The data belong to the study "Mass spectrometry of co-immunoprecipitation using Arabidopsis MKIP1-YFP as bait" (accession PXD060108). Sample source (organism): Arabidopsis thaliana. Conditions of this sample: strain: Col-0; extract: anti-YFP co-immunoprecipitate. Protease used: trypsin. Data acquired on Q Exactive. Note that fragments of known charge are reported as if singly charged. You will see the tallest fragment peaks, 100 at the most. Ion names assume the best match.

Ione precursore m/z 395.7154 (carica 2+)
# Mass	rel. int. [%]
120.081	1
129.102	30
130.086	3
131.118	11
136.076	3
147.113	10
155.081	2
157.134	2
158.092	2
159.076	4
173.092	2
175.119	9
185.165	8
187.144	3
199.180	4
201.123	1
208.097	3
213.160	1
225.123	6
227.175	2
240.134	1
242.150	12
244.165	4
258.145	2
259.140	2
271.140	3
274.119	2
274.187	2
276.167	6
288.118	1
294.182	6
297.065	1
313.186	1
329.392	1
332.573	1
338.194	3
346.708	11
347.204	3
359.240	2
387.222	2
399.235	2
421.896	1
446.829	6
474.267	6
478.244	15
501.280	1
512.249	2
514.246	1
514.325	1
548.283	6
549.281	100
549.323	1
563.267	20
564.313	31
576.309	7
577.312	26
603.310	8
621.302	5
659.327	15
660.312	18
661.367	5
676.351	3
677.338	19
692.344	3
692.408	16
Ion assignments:
- 549.281: y5
- 677.338: y6
- 660.312: y6-NH3
- 659.327: y6-H2O
- 478.244: y4
- 242.150: b2
- 175.119: y1
- 225.123: b2-NH3
- 276.167: y2
- 347.204: y3
- 259.140: y2-NH3
- 155.081: int. AT-H2O
- 158.092: y1-NH3
- 173.092: int. AT
- 313.186: b3
Call: LQAMATR
Conf.: 0.99
Mods: none
Elemental formula: C32H59N11O10S
Theoretical neutral mass: 789.4167 Da
Mass error: -0.6 ppm
Explained intensity: 43%
Bond coverage: 6 of 6
Order not shown by the fragments: none